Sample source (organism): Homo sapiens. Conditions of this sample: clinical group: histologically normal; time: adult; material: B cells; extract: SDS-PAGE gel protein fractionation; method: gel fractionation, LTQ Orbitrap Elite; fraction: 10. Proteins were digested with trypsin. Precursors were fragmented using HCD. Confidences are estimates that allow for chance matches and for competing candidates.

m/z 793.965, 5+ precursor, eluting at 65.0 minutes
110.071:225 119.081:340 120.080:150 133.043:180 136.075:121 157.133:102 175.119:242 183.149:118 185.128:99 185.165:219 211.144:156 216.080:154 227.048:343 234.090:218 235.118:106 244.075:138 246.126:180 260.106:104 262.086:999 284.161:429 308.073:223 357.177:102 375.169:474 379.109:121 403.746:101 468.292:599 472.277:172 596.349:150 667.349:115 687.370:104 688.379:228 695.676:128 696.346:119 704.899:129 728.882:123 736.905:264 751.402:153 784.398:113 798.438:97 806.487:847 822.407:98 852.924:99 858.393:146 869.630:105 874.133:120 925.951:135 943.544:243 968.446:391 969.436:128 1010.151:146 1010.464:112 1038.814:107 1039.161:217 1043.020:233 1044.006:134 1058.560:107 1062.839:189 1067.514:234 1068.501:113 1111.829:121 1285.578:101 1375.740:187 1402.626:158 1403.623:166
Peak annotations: 175.119: y1 +R, 468.292: y4 +PPV, 596.349: y5 +Q, 806.487: y7 +PL, 403.746: y7++, 943.544: y8 +H, 472.277: y8++, 1058.560: y9 +D, 667.349: y11++ +FQ, 751.402: y13++ +PA, 925.951: y16++ +FDS, 1043.020: y18++ +PH, 695.676: y18+++, 1038.814: y26+++, 262.086: b2 +TC[Carbamidomethyl], 375.169: b3 +L, 244.075: b2-H2O, 234.090: a2, 183.149: internal-PL-CO, 211.144: internal-PL, 235.118: internal-PH, 260.106: internal-VC[Carbamidomethyl], 308.073: internal-C[Carbamidomethyl]M[Oxidation], 379.109: internal-C[Carbamidomethyl]M[Oxidation]A, 110.071: immonium H, 120.080: immonium F, 133.043: immonium C(cam)
What it could be:
1) TC[Carbamidomethyl]LVC[Carbamidomethyl]M[Oxidation]ASFC[Carbamidomethyl]QEHLQPHFDSPAFQDHPLQPPVR (prob. 0.90)
PTMs: carbamidomethylation on C2, carbamidomethylation on C5, oxidation on M6 and carbamidomethylation on C10 | Calculated monoisotopic mass: 3964.7906 Da | Matched intensity: 51% | Bond coverage: 13 of 32 | Protein match: E3 ubiquitin/ISG15 ligase TRIM25 (TRIM25, Q14258) | Species: Homo sapiens | Measured neutral mass: 3964.789 Da